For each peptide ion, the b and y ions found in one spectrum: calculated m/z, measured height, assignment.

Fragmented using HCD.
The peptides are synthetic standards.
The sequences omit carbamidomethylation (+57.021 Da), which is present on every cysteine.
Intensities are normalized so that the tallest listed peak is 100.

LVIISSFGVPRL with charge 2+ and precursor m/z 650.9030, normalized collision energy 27
132.1019 1 y1
213.1598 74 b2
288.2030 1 y2
326.2438 69 b3
344.7107 1 y6(2+)
385.2558 34 y3
388.2267 1 y7(2+)
431.7427 1 y8(2+)
439.3279 12 b4
484.3242 5 y4
488.2847 8 y9(2+)
526.3599 12 b5
541.3456 26 y5
544.8268 18 y10(2+)
594.3610 2 y11(2+)
613.3920 2 b6
688.4141 22 y6
760.4603 2 b7
775.4461 66 y7
817.4818 2 b8
862.4781 100 y8
916.5502 3 b9
975.5622 52 y9
1088.6462 34 y10
1187.7147 1 y11

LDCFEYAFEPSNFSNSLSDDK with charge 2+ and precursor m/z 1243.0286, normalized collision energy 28
262.1397 5 y2
377.1667 3 y3
389.1489 14 b3
464.1987 12 y4
577.2828 5 y5
664.3148 6 y6
665.2599 14 b5
778.3577 6 y7
828.3232 11 b6
865.3898 11 y8
899.3604 16 b7
1012.4582 11 y9
1046.4288 11 b8
1126.5011 7 y10
1175.4714 18 b9
1213.5331 2 y11
1310.5859 100 y12
1439.6285 15 y13
1586.6969 9 y14
1657.7340 10 y15

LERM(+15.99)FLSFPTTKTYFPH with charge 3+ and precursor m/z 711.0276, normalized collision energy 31
156.0768 92 y1
243.1339 2 b2
253.1295 100 y2
347.1731 5 b5(2+)
396.7056 5 y6(2+)
399.2350 4 b3
400.1979 14 y3
403.7151 3 b6(2+)
447.2294 18 y7(2+)
447.2311 18 b7(2+)
497.7533 8 y8(2+)
520.7653 5 b8(2+)
546.2704 67 b4
546.2797 67 y9(2+)
563.2612 10 y4
569.2917 3 b9(2+)
619.8138 9 y10(2+)
619.8156 9 b10(2+)
664.3090 25 y5
693.3389 16 b5
734.3868 2 b12(2+)
784.9107 6 b13(2+)
792.4039 13 y6
793.4061 6 y13(2+)
806.4229 13 b6
866.4424 6 b14(2+)
893.4516 49 y7
893.4550 49 b7
939.9766 4 b15(2+)
988.5029 2 b16(2+)
994.4993 14 y8
1040.5233 49 b8
1091.5520 30 y9
1238.6205 5 y10
1238.6238 5 b10
1339.6715 4 b11

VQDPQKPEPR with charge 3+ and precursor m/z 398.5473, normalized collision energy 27
175.1190 12 y1
228.1343 20 b2
272.1717 54 y2
426.2403 100 y7(2+)
483.7538 22 y8(2+)
498.2671 69 y4
547.7831 37 y9(2+)
626.3621 21 y5

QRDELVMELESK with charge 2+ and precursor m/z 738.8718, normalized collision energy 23
147.1128 13 y1
234.1448 100 y2
363.1874 12 y3
476.2715 37 y4
501.2397 12 b8(2+)
529.2365 12 b4
736.3546 14 y6
741.3890 15 b6
872.4294 11 b7
1001.4720 40 b8
1114.5562 25 b9
1243.5988 85 b10
1330.6307 9 b11